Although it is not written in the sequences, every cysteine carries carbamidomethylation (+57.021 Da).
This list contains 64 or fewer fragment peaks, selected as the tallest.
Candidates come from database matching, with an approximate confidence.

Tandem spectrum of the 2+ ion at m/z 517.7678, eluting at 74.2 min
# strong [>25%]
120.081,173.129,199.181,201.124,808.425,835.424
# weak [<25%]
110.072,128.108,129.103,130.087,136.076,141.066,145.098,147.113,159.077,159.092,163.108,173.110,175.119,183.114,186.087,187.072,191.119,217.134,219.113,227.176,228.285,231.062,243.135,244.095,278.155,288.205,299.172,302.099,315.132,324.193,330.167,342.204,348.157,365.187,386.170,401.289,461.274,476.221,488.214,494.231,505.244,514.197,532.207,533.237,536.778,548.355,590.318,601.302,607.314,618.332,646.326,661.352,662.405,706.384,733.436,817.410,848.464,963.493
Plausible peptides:
  ADDANFLLR, 0.99
Calculated mass: 1033.5193 Da
Bonds covered: 8 of 8
Protein match: Protein YIPF (101744716, A0A8R2ANA8)
Residues: 119-127
Order not shown by the fragments: none
Peak labels: immonium F = 120.081; a2 = 159.077; y1 = 175.119; b2 = 187.072; y2 = 288.205; b3 = 302.099; y3 = 401.289; y4 = 548.355; y5 = 662.405; y6 = 733.436; y7 = 848.464; y8 = 963.493
Apparently also in the isolation window: SLEVLESMK/2 at m/z 518.27, with y1 = 147.113; b2 = 201.124; y2 = 278.155; b3 = 330.167; y3 = 365.187; y4 = 494.231; y5 = 607.314; y6 = 706.384; y7 = 835.424

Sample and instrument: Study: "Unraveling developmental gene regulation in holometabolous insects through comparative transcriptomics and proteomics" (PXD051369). The sample was sourced from Bombyx mori. Conditions of this sample: material: whole animal; time: pupa, day 3 post-pupation; stage: pupa. The digestion used trypsin. Instrument = Orbitrap Exploris 480; fragmentation = HCD.